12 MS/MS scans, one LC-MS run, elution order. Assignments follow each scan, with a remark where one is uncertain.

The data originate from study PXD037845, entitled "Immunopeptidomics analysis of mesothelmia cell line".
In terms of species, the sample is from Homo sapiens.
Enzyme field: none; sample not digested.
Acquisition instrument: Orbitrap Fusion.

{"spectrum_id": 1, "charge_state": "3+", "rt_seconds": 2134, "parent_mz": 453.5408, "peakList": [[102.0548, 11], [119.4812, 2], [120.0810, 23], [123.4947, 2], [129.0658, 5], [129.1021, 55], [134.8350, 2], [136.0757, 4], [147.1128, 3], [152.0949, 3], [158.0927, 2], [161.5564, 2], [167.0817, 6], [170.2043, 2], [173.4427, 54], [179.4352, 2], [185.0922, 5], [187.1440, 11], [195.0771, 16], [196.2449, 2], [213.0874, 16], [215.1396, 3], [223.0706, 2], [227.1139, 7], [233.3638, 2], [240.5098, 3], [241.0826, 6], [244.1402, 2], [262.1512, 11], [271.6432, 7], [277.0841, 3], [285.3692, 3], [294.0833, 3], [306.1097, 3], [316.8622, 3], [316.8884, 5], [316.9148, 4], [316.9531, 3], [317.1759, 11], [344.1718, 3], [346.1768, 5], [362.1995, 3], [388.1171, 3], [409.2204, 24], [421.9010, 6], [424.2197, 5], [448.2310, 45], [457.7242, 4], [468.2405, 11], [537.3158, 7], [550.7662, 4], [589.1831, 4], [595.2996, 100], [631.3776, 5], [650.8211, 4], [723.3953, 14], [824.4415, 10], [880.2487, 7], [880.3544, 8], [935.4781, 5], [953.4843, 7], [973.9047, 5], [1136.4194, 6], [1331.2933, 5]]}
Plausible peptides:
1. EEM[Oxidation]ETKFSRW | 99%
Theoretical neutral mass: 1357.5973 Da
Error: +2.4 ppm
Matched intensity: 41%
Source protein: Myomegalin (PDE4DIP, Q5VU43)
Taxon: Homo sapiens
Measured neutral mass: 1357.601 Da
Order taken from the database: S8-W10
Annotated peaks: 448.2310 y3+, 595.2996 y4+, 723.3953 y5+, 362.1995 y5++, 824.4415 y6+, 953.4843 y7+, 550.7662 y8++, 344.1718 y2-NH3+, 935.4781 y7-H2O+, 468.2405 y7-H2O++, 241.0826 b2-H2O+, 388.1171 b3-H2O+, 102.0548 a1+, 244.1402 internal SR, 277.0841 internal EM[Oxidation], 120.0810 F immonium

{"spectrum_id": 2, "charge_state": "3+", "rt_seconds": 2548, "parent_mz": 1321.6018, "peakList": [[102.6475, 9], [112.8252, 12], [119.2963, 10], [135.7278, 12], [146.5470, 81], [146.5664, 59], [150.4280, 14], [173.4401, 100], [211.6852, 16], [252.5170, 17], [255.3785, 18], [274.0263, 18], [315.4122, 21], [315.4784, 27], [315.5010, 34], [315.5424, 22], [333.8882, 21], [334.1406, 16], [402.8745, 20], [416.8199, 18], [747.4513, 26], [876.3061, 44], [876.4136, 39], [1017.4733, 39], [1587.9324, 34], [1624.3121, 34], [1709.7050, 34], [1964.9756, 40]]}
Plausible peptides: not identified
Measured neutral mass: 3961.784 Da

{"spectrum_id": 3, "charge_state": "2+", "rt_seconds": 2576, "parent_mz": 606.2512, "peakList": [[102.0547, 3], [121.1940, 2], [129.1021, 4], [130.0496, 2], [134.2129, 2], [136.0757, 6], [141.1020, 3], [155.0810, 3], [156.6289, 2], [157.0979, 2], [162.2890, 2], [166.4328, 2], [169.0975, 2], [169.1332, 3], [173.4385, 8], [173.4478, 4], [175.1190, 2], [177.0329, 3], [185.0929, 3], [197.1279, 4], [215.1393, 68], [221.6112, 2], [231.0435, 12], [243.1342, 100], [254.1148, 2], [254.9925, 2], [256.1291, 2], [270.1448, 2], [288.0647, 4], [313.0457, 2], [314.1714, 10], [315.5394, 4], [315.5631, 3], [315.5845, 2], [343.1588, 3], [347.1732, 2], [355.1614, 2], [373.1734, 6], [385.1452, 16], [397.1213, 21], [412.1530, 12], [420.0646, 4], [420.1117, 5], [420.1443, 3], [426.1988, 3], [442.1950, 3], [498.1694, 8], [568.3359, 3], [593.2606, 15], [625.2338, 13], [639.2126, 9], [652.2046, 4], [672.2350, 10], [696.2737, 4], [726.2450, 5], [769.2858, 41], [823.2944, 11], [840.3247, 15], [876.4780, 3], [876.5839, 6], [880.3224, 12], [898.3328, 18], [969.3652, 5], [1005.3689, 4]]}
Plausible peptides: unidentified
Measured neutral mass: 1210.488 Da

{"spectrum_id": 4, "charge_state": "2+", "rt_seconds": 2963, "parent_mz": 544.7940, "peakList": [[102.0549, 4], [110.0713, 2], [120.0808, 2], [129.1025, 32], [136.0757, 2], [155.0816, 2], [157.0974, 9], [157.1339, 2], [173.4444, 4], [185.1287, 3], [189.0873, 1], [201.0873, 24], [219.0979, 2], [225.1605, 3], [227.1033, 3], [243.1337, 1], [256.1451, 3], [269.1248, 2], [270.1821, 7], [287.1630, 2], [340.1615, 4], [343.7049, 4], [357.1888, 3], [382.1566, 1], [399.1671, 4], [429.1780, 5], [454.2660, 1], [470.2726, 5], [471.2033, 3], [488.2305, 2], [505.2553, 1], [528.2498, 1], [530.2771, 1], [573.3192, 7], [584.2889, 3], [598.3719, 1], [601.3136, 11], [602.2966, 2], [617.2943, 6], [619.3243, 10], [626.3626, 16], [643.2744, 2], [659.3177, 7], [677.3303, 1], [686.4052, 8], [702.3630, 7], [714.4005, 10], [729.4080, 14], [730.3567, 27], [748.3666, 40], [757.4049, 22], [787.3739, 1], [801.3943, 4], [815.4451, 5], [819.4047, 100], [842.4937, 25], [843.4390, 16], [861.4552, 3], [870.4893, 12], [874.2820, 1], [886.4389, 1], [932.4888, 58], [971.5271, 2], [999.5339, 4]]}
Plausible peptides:
1. GVIAERMIEA | 99%
Theoretical neutral mass: 1087.5696 Da
Error: +3.5 ppm
Matched intensity: 77%
Source protein: Anoctamin-6 (ANO6, Q4KMQ2)
Taxon: Homo sapiens
Measured neutral mass: 1087.573 Da
Order taken from the database: G1-V2
Annotated peaks: 219.0979 y2+, 619.3243 y5+, 748.3666 y6+, 819.4047 y7+, 932.4888 y8+, 157.0974 b2+, 270.1821 b3+, 626.3626 b6+, 757.4049 b7+, 870.4893 b8+, 999.5339 b9+, 201.0873 y2-H2O+, 601.3136 y5-H2O+, 602.2966 y5-NH3+, 730.3567 y6-H2O+, 801.3943 y7-H2O+, 129.1025 a2+, 598.3719 a6+, 729.4080 a7+, 842.4937 a8+, 157.1339 internal IA-CO, 185.1287 internal IA, 243.1337 internal IE, 357.1888 internal AER, 470.2726 internal IAER, 488.2305 internal AERM, 530.2771 internal ERMI, 102.0549 E immonium

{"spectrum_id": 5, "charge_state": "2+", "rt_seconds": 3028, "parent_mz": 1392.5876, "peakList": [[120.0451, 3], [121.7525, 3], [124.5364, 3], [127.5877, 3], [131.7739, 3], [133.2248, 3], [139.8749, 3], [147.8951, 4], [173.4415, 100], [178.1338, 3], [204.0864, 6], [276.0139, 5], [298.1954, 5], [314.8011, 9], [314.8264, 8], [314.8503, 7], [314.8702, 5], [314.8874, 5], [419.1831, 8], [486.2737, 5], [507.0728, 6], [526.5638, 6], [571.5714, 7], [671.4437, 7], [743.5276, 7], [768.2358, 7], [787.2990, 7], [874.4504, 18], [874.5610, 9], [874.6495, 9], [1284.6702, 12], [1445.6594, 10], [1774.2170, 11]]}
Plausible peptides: no confident match
Measured neutral mass: 2783.161 Da

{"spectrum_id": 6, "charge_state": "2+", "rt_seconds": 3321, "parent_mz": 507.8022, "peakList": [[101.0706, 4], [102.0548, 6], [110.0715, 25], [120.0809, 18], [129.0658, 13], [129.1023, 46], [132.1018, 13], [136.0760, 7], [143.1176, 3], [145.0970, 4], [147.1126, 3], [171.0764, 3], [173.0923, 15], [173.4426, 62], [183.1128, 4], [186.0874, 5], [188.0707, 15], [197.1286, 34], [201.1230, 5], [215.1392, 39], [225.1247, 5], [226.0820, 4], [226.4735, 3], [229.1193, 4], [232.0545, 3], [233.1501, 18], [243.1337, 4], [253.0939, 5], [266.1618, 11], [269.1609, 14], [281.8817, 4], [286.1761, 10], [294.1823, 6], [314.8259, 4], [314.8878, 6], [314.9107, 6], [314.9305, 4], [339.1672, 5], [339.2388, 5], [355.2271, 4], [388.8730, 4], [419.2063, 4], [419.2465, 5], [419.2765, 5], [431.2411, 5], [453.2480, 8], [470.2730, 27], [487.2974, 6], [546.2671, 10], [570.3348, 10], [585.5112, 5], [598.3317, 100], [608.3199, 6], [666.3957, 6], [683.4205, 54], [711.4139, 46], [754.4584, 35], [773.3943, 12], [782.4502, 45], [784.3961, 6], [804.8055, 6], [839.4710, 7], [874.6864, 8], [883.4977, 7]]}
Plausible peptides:
1. TIARQLAEI | 90%
2. RLAEQIATL | 5%
Different peptides fit this precursor.
Theoretical neutral mass: 1013.5869 Da
Error: +2.9 ppm
Matched intensity: 36%
Source protein: Tetratricopeptide repeat protein 7B (TTC7B, Q86TV6)
Taxon: Homo sapiens
Measured neutral mass: 1013.590 Da
Order taken from the database: T1-I2, R4-Q5
Annotated peaks, assuming the first: 132.1018 y1+, 215.1392 b2+, 286.1761 b3+, 570.3348 b5+, 683.4205 b6+, 754.4584 b7+, 883.4977 b8+, 243.1337 y2-H2O+, 711.4139 y6-H2O+, 782.4502 y7-H2O+, 197.1286 b2-H2O+, 666.3957 b6-NH3+, 101.0706 Q immonium, 102.0548 E immonium

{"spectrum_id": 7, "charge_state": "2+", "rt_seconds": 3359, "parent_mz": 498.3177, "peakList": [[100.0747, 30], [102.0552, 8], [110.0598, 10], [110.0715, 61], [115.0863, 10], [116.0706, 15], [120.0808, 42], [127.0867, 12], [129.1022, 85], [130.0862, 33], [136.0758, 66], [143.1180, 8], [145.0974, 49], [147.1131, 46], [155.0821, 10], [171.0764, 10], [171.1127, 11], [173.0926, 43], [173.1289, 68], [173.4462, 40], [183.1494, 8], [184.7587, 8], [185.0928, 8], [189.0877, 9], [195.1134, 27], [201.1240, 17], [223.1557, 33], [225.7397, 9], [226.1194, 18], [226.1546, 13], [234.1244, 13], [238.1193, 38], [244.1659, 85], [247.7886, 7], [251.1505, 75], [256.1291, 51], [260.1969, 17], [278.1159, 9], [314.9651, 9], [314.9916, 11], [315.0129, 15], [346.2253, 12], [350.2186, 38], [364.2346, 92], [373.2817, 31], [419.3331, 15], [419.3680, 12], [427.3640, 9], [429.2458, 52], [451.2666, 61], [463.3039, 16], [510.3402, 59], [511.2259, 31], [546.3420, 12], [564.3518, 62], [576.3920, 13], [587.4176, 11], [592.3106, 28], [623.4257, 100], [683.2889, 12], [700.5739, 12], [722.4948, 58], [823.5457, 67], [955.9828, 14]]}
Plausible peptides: not identified
Measured neutral mass: 994.621 Da

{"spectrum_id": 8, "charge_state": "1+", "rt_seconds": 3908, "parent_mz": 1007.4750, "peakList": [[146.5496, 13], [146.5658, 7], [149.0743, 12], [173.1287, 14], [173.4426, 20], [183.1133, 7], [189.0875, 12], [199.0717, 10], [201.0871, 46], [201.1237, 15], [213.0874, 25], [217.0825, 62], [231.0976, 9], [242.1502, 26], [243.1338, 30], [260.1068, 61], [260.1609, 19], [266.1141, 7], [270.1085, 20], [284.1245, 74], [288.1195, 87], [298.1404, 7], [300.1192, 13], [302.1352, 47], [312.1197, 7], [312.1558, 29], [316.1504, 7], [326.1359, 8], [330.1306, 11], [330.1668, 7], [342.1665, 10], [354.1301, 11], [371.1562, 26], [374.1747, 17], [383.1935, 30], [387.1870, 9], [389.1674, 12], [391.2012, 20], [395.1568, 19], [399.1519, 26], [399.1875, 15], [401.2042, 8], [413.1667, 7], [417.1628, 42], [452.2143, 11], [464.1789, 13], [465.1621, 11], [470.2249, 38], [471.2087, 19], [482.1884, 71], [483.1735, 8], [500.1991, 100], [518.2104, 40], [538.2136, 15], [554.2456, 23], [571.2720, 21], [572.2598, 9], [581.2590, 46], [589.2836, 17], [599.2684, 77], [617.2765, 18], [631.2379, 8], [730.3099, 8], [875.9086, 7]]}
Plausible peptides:
1. SEAETVMQL | 99%
Theoretical neutral mass: 1006.4641 Da
Error: +3.6 ppm
Matched intensity: 49%
Source protein: Neuron navigator 2 (NAV2, Q8IVL1)
Taxon: Homo sapiens
Measured neutral mass: 1006.468 Da
Order taken from the database: S1-E2, Q8-L9
Annotated peaks: 260.1609 y2+, 391.2012 y3+, 217.0825 b2+, 288.1195 b3+, 417.1628 b4+, 518.2104 b5+, 617.2765 b6+, 242.1502 y2-H2O+, 399.1519 b4-H2O+, 500.1991 b5-H2O+, 599.2684 b6-H2O+, 730.3099 b7-H2O+, 189.0875 a2+, 389.1674 a4+, 589.2836 a6+, 284.1245 internal AET-H2O, 302.1352 internal AET, 312.1197 internal EAE-H2O, 312.1558 internal ETV-H2O, 330.1306 internal EAE, 330.1668 internal ETV, 401.2042 internal AETV

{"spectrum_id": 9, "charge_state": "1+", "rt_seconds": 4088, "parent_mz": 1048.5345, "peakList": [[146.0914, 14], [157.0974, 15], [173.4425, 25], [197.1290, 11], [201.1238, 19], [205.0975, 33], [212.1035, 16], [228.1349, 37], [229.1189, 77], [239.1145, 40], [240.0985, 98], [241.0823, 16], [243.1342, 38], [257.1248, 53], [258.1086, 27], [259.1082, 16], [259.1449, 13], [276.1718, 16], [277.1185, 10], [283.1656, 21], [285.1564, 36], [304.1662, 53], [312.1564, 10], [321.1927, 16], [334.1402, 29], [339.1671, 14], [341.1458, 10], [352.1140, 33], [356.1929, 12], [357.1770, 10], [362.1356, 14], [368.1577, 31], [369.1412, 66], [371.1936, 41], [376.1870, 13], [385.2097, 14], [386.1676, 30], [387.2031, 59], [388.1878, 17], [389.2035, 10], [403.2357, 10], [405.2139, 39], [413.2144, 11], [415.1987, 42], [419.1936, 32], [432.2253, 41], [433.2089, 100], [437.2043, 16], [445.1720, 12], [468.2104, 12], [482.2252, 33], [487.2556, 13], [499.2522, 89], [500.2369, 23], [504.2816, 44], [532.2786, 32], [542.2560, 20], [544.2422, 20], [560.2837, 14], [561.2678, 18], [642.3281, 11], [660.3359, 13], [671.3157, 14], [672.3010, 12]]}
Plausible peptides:
1. VEFGVQQEI | 90%
Theoretical neutral mass: 1047.5237 Da
Error: +3.4 ppm
Matched intensity: 47%
Source protein: Unconventional myosin-Vb (MYO5B, Q9ULV0)
Taxon: Homo sapiens
Measured neutral mass: 1047.527 Da
Order taken from the database: V1-E2, Q7-I9
Annotated peaks: 389.2035 y3+, 229.1189 b2+, 376.1870 b3+, 433.2089 b4+, 532.2786 b5+, 660.3359 b6+, 243.1342 y2-H2O+, 371.1936 y3-H2O+, 499.2522 y4-H2O+, 500.2369 y4-NH3+, 415.1987 b4-H2O+, 642.3281 b6-H2O+, 201.1238 a2+, 405.2139 a4+, 504.2816 a5+, 285.1564 internal GVQ, 304.1662 internal FGV, 334.1402 internal EFG, 356.1929 internal VQQ, 368.1577 internal QQE-H2O, 386.1676 internal QQE, 413.2144 internal GVQQ, 432.2253 internal FGVQ

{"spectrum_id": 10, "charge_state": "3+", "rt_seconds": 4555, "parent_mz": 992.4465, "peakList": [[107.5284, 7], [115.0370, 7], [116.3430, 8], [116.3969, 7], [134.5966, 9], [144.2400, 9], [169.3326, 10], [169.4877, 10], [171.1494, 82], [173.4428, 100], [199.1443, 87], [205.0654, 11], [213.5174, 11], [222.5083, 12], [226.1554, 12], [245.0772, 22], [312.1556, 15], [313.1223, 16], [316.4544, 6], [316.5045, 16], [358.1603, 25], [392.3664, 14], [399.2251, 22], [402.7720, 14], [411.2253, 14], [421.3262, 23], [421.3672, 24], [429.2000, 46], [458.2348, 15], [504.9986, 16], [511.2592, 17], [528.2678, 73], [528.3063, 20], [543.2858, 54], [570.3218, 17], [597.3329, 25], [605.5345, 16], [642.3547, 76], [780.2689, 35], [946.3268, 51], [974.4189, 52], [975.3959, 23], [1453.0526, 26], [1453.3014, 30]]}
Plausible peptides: not identified
Measured neutral mass: 2974.318 Da

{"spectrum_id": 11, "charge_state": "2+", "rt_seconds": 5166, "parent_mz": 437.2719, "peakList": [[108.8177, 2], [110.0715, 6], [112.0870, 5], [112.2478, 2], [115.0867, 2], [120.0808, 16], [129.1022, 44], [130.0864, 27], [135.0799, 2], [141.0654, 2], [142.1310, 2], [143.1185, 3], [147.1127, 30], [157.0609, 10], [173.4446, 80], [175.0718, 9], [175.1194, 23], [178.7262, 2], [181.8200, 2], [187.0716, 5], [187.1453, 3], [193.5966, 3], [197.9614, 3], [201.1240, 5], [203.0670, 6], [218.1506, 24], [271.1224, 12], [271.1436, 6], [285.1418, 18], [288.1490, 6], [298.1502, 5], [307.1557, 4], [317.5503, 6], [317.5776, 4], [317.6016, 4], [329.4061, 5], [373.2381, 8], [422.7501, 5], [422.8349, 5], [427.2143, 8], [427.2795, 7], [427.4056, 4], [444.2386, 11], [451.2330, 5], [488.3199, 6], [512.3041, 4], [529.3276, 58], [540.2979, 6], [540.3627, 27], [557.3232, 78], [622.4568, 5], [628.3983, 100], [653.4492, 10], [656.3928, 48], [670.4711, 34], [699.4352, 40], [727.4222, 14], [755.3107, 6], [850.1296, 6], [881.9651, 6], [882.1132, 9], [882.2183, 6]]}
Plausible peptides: unknown
Measured neutral mass: 872.529 Da

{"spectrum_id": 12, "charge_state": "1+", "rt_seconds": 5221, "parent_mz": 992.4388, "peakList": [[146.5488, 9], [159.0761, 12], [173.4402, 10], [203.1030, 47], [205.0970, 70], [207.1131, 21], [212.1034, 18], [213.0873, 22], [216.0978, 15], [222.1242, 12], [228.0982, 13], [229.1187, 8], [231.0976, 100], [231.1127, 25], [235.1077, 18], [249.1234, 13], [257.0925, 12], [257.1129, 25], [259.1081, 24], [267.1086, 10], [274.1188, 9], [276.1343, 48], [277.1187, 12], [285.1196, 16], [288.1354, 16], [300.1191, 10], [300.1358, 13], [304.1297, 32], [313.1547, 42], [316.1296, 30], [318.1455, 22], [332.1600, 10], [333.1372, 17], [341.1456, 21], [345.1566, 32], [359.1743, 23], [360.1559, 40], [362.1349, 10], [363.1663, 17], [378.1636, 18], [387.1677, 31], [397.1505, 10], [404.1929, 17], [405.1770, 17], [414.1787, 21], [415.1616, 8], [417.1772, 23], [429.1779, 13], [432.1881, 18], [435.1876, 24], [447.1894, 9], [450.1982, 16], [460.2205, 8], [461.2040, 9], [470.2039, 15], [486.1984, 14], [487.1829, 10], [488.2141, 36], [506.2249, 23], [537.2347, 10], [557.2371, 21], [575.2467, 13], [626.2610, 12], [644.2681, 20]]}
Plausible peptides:
1. TEFGASSFF | 90%
Theoretical neutral mass: 991.4287 Da
Error: +2.8 ppm
Matched intensity: 32%
Source protein: Ubiquitin carboxyl-terminal hydrolase 54 (USP54, Q70EL1)
Taxon: Homo sapiens
Measured neutral mass: 991.432 Da
Order taken from the database: T1-E2
Annotated peaks: 313.1547 y2+, 231.0976 b2+, 378.1636 b3+, 435.1876 b4+, 506.2249 b5+, 417.1772 b4-H2O+, 488.2141 b5-H2O+, 575.2467 b6-H2O+, 203.1030 a2+, 216.0978 internal GAS, 276.1343 internal FGA, 363.1663 internal FGAS, 405.1770 internal EFGA